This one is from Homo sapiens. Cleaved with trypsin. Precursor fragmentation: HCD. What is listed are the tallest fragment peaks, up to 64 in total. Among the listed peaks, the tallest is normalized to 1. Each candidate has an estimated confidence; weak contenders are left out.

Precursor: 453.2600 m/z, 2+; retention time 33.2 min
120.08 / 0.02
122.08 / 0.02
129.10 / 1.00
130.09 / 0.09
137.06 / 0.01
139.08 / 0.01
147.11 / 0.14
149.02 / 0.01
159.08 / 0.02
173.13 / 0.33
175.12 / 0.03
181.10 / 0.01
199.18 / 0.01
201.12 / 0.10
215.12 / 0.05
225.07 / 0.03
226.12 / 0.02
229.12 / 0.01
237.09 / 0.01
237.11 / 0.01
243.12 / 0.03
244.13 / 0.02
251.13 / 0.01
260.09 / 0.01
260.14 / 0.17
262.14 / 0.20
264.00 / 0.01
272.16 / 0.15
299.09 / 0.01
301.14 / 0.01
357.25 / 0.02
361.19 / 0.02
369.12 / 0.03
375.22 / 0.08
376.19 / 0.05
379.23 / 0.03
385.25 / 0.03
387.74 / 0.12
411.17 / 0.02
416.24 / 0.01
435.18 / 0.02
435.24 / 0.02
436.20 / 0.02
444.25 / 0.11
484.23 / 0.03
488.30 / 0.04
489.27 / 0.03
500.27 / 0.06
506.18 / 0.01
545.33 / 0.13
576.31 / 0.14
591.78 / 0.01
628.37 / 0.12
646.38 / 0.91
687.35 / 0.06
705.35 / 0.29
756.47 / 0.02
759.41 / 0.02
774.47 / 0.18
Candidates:
  MKTGLIDK | 99%
Formula: C39H72N10O12S
Mass error: +0.3 ppm
Explained intensity: 72%
Cleavages seen: 7 of 7
Protein match: mRNA-capping enzyme (RNGTT, O60942)
Residues: 396-403
Species: Homo sapiens
Stretches of unproven order: none
Fragment annotation: 129.10 (y1-18); 130.09 (y1-17); 147.11 (y1); 159.08 (int. TG); 201.12 (int. ID-28); 229.12 (int. ID); 243.12 (b2-17); 244.13 (y2-18); 260.14 (b2); 262.14 (y2); 272.16 (int. TGL); 361.19 (b3); 375.22 (y3); 379.23 (y7-17^2+); 385.25 (int. TGLI); 387.74 (y7^2+); 444.25 (parent-18^2+); 488.30 (y4); 545.33 (y5); 628.37 (y6-18); 646.38 (y6); 756.47 (y7-18); 759.41 (b7); 774.47 (y7)